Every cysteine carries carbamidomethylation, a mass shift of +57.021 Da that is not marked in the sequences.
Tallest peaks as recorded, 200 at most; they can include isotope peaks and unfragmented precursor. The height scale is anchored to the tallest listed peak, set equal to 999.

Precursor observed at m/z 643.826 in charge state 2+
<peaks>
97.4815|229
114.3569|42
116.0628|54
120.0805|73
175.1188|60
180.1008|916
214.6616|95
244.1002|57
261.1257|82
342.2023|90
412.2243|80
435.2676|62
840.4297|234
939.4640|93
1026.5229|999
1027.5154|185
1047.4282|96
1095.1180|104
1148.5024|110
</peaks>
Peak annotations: 175.1188 [y1]; 435.2676 [y3]; 840.4297 [y6]; 1026.5229 [y8]; 261.1257 [b2]; 120.0805 [imm F]
Best hit: IM[Oxidation]SVEEFFLR
Conf.: strong, 90%
Modified residues: oxidation on M2
Molecular formula: C59H91N13O17S
Cleavages seen: 4 of 9
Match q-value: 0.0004
Taxon: Paramecium tetraurelia
Measured neutral mass: 1285.637 Da
Order not fixed by the main ion series: I1-M2, S3-V4, E5-F7, F8-L9

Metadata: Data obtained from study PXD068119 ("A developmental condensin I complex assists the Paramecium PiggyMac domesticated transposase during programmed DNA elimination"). The analysed material came from Paramecium tetraurelia. Proteins were cut into peptides with trypsin. Mass spectrometer: timsTOF Pro 2.